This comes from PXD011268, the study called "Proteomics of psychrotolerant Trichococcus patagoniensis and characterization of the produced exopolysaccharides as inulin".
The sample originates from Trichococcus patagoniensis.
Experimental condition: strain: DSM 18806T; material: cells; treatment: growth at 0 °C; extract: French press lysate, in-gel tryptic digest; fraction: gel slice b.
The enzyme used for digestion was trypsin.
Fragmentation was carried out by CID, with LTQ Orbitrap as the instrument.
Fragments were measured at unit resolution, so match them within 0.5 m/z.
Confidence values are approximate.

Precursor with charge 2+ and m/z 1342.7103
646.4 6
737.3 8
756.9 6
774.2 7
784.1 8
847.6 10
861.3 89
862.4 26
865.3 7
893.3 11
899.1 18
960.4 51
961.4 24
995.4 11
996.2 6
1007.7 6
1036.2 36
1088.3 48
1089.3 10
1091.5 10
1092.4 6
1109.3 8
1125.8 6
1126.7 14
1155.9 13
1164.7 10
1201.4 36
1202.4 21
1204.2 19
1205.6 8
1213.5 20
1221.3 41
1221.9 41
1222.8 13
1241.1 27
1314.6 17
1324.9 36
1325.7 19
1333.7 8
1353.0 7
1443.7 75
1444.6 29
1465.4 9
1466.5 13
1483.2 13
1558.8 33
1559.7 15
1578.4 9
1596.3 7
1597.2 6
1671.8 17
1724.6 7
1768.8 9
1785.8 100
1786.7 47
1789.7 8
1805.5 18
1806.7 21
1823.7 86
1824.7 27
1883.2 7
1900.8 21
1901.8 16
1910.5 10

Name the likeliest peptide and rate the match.
IENQEGLDNIDEILKVSQGLMVAR
Confidence: very high

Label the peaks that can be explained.
646.4 -> y6; 774.2 -> y7; 861.3 -> y8; 960.4 -> y9; 1088.3 -> y10; 1201.4 -> y11; 1314.6 -> y12; 1443.7 -> y13; 1558.8 -> y14; 1671.8 -> y15; 1785.8 -> y16; 893.3 -> y16 2+; 1900.8 -> y17; 1007.7 -> y18 2+; 1036.2 -> y19 2+; 1164.7 -> y21 2+; 1221.3 -> y22 2+; 784.1 -> b7; 899.1 -> b8; 1724.6 -> b15; 1823.7 -> b16; 1768.8 -> y16-NH3; 1091.5 -> y20-H2O 2+; 995.4 -> b9-H2O; 1109.3 -> b10-NH3; 1465.4 -> b13-H2O; 1466.5 -> b13-NH3; 1213.5 -> a11; 1333.7 -> parent-H2O 2+; 862.4 -> y8 iso1; 961.4 -> y9 iso1; 1089.3 -> y10 iso1; 1202.4 -> y11 iso1; 1444.6 -> y13 iso1; 1559.7 -> y14 iso1; 1786.7 -> y16 iso1; 1824.7 -> b16 iso1; 1901.8 -> y17 iso1

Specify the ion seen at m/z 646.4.
m/z 646.4: y6, the last 6 residues (GLMVAR), charge 1+.

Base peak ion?
m/z 1785.8 = y16; the last 16 residues (NIDEILKVSQGLMVAR), charge 1+.